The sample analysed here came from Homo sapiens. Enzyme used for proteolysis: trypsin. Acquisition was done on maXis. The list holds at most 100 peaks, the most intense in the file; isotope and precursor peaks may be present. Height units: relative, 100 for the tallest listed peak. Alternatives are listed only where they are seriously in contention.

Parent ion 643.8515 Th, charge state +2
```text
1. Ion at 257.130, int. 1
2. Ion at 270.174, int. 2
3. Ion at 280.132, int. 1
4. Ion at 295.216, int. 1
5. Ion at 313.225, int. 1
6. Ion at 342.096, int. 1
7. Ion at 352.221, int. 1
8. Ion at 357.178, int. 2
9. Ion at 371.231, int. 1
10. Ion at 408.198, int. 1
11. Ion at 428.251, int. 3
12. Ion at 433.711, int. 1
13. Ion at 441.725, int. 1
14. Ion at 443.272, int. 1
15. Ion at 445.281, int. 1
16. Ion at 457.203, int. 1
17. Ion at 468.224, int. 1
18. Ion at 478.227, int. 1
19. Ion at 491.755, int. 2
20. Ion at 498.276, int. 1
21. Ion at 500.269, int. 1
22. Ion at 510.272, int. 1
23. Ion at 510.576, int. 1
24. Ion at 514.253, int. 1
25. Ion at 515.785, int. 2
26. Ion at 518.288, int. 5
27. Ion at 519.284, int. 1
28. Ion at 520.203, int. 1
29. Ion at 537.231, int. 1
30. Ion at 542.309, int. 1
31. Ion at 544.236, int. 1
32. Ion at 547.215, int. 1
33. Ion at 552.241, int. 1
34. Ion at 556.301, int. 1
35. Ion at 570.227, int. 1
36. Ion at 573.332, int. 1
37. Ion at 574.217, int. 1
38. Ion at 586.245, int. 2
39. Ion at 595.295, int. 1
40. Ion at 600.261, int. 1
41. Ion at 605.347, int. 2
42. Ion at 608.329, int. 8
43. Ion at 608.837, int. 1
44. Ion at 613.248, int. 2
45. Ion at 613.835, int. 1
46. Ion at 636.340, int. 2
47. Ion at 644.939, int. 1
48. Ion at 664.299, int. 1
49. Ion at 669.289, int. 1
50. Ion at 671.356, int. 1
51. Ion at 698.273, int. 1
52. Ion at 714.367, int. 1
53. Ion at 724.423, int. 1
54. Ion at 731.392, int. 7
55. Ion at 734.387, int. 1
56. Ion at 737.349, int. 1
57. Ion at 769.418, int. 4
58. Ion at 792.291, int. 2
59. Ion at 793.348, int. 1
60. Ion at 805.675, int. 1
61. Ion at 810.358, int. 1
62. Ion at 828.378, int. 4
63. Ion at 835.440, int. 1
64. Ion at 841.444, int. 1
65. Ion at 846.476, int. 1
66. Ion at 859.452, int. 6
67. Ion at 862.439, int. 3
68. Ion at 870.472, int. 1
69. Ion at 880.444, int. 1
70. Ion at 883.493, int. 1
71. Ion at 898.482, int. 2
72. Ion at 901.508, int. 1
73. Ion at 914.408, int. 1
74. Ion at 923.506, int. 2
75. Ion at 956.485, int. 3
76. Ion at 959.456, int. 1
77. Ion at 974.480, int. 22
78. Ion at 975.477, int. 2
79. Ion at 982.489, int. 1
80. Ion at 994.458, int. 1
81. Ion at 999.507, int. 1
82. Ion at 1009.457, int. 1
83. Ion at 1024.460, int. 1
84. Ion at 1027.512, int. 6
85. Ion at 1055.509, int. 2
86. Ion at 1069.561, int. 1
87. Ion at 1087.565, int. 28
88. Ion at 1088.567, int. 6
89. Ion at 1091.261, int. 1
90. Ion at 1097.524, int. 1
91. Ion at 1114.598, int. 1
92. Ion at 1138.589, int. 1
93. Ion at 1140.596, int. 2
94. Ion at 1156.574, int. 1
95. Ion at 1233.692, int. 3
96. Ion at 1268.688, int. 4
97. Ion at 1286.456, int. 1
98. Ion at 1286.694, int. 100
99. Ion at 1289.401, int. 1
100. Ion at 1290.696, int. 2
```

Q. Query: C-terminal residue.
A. That is lysine (K).

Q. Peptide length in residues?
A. 11 residues in total.

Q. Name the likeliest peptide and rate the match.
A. AKIDQNVEELK, 99%

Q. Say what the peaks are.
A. 1286.694: precursor+, 1087.565: y9+, 974.480: y8+, 608.329: y10++, 731.392: y6+, 1088.567: y9+ M+1, 1027.512: b9+, 859.452: y7+, 518.288: y4+, 769.418: b7+, 428.251: b4+, 956.485: y8-H2O+, 975.477: y8+ M+1, 898.482: b8+, 1140.596: b10+, 357.178: internal IDQ, 999.507: a9+, 714.367: y6-NH3+, 841.444: y7-H2O+, 371.231: y3-H2O+, 313.225: b3+, 457.203: internal DQNV, 500.269: y4-H2O+, 880.444: b8-H2O+, 295.216: b3-H2O+, 514.253: b9++, 556.301: b5+, 870.472: a8+, 1069.561: y9-H2O+

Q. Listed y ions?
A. y4, y6, y7, y8, y9 and y10.

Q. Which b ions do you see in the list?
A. b3, b4, b5, b7, b8, b9 and b10.

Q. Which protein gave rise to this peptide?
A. Apolipoprotein A-IV (APOA4, P06727), residues 188 to 198.

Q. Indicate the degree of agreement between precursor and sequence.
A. The error is +0.5 ppm relative to the theoretical m/z of 643.8512.